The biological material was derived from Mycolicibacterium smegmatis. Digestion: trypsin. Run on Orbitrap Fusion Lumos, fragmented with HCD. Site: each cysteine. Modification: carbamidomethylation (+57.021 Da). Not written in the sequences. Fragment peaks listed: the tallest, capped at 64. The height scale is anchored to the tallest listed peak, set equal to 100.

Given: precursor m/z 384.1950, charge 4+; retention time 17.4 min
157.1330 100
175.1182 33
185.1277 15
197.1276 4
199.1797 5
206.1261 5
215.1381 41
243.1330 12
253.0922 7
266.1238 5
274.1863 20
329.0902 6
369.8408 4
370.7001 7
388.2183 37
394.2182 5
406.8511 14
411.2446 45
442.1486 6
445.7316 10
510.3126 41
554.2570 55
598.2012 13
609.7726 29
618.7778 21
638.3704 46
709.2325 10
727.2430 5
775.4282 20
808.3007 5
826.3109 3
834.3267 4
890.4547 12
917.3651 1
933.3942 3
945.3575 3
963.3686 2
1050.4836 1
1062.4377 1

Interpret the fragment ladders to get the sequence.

The 4+ precursor at m/z 384.1950 corresponds to a neutral mass of 1532.751 Da.

From a start of water plus a proton (19.018), the y ions read from the C-terminal end:
y1 175.1182: +156.1004 = R
y2 274.1863: +99.0681 = V
y3 411.2446: +137.0583 = H
y4 510.3126: +99.0680 = V
y5 638.3704: +128.0578 = Q
y6 775.4282: +137.0578 = H
y7 890.4547: +115.0265 = D
y8 1050.4836: +160.0289 = C(+57.02)
What remains between the final y ion and the whole peptide (MH+)? 483.27 = an open gap

From these steps alone: {483.27}CDHQVHVR.

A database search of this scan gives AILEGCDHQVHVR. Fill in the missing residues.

483.27: AILEG, 483.269 by calculation
Calculated mass 1532.752 Da; observed 1532.751 Da.

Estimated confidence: 99%
Peaks accounted for:
y(1): 175.1182
y(2): 274.1863
y(3): 411.2446
y(3)(2+): 206.1261
y(4): 510.3126
y(5): 638.3704
y(6): 775.4282
y(6)(2+): 388.2183
y(7): 890.4547
y(7)(2+): 445.7316
y(8): 1050.4836
y(9)(2+): 554.2570
y(9)(3+): 369.8408
y(10)(2+): 618.7778
b(2): 185.1277
y(3)-NH3: 394.2182
y(10)-H2O(2+): 609.7726
a(2): 157.1330
LE-CO internal: 215.1381
LE internal: 243.1330
DH internal: 253.0922
HQ internal: 266.1238